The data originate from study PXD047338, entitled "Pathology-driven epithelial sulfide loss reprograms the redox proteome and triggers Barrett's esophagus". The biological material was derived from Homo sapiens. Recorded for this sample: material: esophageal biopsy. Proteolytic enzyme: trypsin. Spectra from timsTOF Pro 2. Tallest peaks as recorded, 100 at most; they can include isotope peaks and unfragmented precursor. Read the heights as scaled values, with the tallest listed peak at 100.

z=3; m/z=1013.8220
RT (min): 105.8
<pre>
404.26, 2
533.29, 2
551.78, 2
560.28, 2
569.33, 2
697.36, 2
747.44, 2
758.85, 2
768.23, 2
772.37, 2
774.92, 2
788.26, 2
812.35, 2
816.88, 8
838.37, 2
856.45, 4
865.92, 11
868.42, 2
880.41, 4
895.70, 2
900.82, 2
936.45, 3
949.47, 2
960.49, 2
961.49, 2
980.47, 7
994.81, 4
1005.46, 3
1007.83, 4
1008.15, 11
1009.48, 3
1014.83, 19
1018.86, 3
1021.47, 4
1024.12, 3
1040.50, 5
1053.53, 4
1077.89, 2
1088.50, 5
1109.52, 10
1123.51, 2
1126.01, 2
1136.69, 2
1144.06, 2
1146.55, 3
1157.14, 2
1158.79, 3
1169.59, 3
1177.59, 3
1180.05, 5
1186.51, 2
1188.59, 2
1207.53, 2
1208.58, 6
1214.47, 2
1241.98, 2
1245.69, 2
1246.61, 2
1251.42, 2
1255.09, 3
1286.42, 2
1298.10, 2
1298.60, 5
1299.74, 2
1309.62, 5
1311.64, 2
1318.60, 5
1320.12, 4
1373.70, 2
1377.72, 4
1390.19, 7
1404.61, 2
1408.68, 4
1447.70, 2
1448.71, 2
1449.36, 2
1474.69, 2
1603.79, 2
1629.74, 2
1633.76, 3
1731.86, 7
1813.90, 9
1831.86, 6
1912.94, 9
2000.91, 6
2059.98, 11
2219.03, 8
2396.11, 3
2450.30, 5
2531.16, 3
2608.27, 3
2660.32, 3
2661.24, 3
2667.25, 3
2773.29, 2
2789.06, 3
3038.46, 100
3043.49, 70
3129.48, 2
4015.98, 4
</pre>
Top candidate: M(ox)LLADQGQSWKEEVVTVETW(diox)QEGSLK - unlikely
Precursor neutral mass: 3038.444 Da
Peaks accounted for: [(533.29, "y5"), (560.28, "b5"), (865.92, "b15(2+)"), (980.47, "y8"), (1007.83, "precursor-H2O(3+)"), (1008.15, "precursor-NH3(3+)"), (1040.50, "y17(2+)"), (1109.52, "y9"), (1208.58, "y10"), (1298.10, "y22(2+)"), (1298.60, "y22(2+)+i"), (1309.62, "y11"), (1318.60, "b22(2+)"), (1390.19, "y24(2+)"), (1408.68, "y12"), (1813.90, "b16-H2O"), (1831.86, "b16"), (1912.94, "b17-H2O"), (2059.98, "b18")]